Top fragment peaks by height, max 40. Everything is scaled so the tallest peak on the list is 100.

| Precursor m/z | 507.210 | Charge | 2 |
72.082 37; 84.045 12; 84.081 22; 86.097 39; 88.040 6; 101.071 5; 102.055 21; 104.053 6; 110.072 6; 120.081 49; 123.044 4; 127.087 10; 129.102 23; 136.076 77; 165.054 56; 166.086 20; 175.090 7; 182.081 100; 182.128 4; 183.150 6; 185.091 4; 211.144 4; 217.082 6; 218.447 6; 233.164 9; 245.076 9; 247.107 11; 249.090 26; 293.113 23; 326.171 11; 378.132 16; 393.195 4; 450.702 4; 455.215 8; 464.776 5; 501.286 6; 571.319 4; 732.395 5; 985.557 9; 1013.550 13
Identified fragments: y1 +Y at 182.081 | b2 +M[Oxidation]T at 249.090 | b3 +E at 378.132 | y2-H2O at 293.113 | b2-CH4SO at 185.091 | internal PI-CO at 183.150 | internal PI at 211.144 | internal DE-CO at 217.082 | internal DE at 245.076 | internal PID at 326.171 | internal EPID at 455.215 | immonium E-H2O at 84.045 | immonium L/I at 86.097 | immonium D at 88.040 | immonium E at 102.055 | immonium M at 104.053 | immonium Y at 136.076
Candidate: M[Oxidation]TEPIDEY
ID confidence: highly likely
Lower-ranked matches: none found
PTMs: oxidation on M1
Formula: C43H64N8O18S
Calculated monoisotopic mass: 1012.4059 Da
Bond coverage: 3 of 7
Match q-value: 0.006
Order taken from the database: M1-T2, P4-E7

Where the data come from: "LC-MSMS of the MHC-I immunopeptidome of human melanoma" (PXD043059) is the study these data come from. The analysed material came from Homo sapiens. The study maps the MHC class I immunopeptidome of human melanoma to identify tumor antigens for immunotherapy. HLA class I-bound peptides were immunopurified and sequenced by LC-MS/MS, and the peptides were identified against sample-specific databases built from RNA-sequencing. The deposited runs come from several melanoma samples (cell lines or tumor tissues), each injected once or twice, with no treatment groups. Sample conditions: extract: MHC class I immunoprecipitated peptides. Protease digestion: not performed. Analysis was carried out on orbitrap.